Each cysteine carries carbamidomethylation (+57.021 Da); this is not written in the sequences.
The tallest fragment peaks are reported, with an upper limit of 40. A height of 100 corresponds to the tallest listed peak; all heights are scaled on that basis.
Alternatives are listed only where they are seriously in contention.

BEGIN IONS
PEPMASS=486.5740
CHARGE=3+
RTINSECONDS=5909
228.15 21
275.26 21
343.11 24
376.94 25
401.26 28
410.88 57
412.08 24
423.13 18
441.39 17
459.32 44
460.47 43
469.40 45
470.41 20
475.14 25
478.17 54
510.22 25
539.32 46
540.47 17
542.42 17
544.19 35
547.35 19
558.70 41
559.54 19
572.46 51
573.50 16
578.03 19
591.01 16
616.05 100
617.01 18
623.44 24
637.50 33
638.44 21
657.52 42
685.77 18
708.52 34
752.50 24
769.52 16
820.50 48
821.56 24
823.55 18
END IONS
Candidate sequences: {"[Delta:H(2)C(2)]-SNDPVVYLEHMK": 0.75, "something unlisted": 0.25}
Observed mass: 1456.700 Da
Matched peaks: 228.15 = b2, 343.11 = b3, 401.26 = b7++, 410.88 = y6++, 423.13 = b4-NH3, 510.22 = y8++, 539.32 = b5, 540.47 = b5 iso1, 544.19 = y4, 558.70 = y9++, 591.01 = b10++, 616.05 = y10++, 657.52 = y5, 820.50 = y6, 821.56 = y6 iso1

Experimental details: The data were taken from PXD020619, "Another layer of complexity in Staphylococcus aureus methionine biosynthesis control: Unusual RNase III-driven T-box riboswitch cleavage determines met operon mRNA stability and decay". Species sampled: Staphylococcus aureus subsp. aureus str. Newman. The study examines how a T-box riboswitch and RNase III/RNase J-mediated RNA decay control the methionine biosynthesis operon metICFE-mdh in Staphylococcus aureus. For proteomics, bacteria grown in chemically defined medium without methionine were given methionine and sampled over time, both for label-free protein quantification and for protein half-life determination by a SILAC-style heavy/light arginine and lysine medium switch. The protease used was trypsin. How were the ions fragmented? By CID. Fragment masses are of low resolution, good to about 0.5 m/z.